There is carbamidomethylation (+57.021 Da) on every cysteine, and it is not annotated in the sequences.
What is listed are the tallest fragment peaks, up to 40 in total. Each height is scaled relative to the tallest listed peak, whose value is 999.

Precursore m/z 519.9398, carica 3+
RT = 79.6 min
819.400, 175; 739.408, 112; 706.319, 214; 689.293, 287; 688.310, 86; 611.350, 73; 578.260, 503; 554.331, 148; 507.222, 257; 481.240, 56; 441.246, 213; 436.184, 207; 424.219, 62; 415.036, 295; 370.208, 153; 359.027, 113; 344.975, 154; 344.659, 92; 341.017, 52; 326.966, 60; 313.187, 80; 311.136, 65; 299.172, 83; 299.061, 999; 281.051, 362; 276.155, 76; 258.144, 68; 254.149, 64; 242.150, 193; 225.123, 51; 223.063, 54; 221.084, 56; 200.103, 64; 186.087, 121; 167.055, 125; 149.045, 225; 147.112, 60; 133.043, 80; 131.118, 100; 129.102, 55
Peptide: LQQALGQLQAACEK (99%)
Modifications: only the fixed ones; Precursor mass error: -0.3 ppm; Explained intensity: 56%; Bond coverage: 12 of 13; Species: Homo sapiens
Annotated peaks:
  129.102 y1-H2O
  133.043 immonium C(cam)
  147.112 y1
  186.087 internal-GQ
  200.103 internal-QA
  225.123 b2-NH3
  242.150 b2
  258.144 y2-H2O
  276.155 y2
  299.172 internal-LGQ
  313.187 internal-QAL
  344.659 y6-H2O^2+
  370.208 b3
  424.219 b4-NH3
  436.184 y3
  441.246 b4
  507.222 y4
  554.331 b5
  578.260 y5
  611.350 b6
  688.310 y6-H2O
  689.293 y6-NH3
  706.319 y6
  739.408 b7
  819.400 y7

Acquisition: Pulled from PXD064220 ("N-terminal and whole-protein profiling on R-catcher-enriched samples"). Taxon: Homo sapiens. Recorded for this sample: material: cell line lysate, R-catcher-enriched proteins; treatment: R-catcher pull-down (N-terminal arginylation binder); extract: whole-protein tryptic digest, high-pH RPLC fractionated; fraction: high-pH fraction 07. Cleavage enzyme: trypsin. Recorded with HCD fragmentation (instrument: Q Exactive).